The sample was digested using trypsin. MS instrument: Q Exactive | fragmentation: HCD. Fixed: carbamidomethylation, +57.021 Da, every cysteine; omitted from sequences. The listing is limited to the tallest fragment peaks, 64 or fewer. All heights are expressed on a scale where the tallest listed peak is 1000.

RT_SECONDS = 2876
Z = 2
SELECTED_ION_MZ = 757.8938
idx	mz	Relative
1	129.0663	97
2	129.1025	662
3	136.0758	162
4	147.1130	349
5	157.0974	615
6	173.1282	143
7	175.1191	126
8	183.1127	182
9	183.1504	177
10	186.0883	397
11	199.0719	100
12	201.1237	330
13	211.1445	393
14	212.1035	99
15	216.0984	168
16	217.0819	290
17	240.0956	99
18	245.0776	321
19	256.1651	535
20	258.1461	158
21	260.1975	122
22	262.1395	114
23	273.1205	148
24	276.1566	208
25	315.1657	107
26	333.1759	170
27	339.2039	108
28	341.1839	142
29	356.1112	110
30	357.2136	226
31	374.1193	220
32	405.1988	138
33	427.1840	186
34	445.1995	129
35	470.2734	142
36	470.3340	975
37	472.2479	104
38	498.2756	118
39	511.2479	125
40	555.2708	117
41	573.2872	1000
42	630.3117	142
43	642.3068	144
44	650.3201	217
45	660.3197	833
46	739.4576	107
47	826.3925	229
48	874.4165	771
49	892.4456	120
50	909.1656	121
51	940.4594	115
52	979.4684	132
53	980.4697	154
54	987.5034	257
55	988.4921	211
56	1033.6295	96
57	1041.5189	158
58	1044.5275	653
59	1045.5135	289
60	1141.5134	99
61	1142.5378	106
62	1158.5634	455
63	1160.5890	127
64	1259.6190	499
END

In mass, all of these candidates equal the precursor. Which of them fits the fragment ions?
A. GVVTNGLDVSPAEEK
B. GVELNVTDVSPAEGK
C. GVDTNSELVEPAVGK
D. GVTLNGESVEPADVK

A, that is, GVVTNGLDVSPAEEK.

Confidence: almost certain
Labelled peaks: 129.1025 a2, 147.1130 y1, 157.0974 b2, 173.1282 internal VT-CO, 183.1127 internal VT-H2O, 201.1237 internal VT, 216.0984 internal TN, 256.1651 b3, 258.1461 y2-H2O, 273.1205 internal TNG, 276.1566 y2, 315.1657 internal VTN, 339.2039 b4-H2O, 357.2136 b4, 405.1988 y3, 427.1840 internal PAEE, 511.2479 b6-NH3, 555.2708 y5-H2O, 573.2872 y5, 630.3117 y12++, 642.3068 y6-H2O, 660.3197 y6, 874.4165 y8, 987.5034 y9, 1044.5275 y10, 1158.5634 y11, 1259.6190 y12